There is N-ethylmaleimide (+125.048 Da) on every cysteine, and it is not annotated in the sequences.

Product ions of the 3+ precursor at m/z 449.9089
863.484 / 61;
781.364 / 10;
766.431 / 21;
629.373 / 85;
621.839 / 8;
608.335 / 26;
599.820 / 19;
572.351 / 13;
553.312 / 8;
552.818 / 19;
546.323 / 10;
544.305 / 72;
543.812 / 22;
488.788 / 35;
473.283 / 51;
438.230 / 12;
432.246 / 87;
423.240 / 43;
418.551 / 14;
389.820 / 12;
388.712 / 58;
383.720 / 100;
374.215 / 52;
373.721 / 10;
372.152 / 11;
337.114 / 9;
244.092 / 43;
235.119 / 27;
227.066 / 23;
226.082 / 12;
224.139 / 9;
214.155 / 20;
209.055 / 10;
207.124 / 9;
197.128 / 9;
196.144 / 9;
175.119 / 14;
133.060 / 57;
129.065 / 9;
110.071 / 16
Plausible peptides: {"DQQLPHGVVGAAR": 0.99}
Calculated mass: 1346.7055 Da
Matched intensity: 69%
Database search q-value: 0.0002
Measured neutral mass: 1346.705 Da
Assignments: 383.72: y8 2+, 432.25: y9 2+, 629.37: y7, 544.31: y11-NH3 2+, 863.48: y9, 374.22: y4, 473.28: y5, 244.09: b2, 488.79: y10 2+, 235.12: int(PH), 608.34: y12-NH3 2+, 227.07: b2-NH3, 766.43: y8, 552.82: y11 2+, 110.07: H immonium, 175.12: y1, 572.35: y6, 226.08: b2-H2O, 372.15: b3, 207.12: int(PH-CO), 129.07: int(GA)

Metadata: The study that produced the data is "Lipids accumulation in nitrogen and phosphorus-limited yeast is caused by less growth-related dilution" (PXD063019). Species in the dataset: Yarrowia lipolytica and Rhodotorula toruloides. The sample: strain: IFO0880; material: cells; method: label-free data-dependent acquisition, Orbitrap Fusion Lumos. Digestion protease: trypsin. Fragmentation mode: HCD.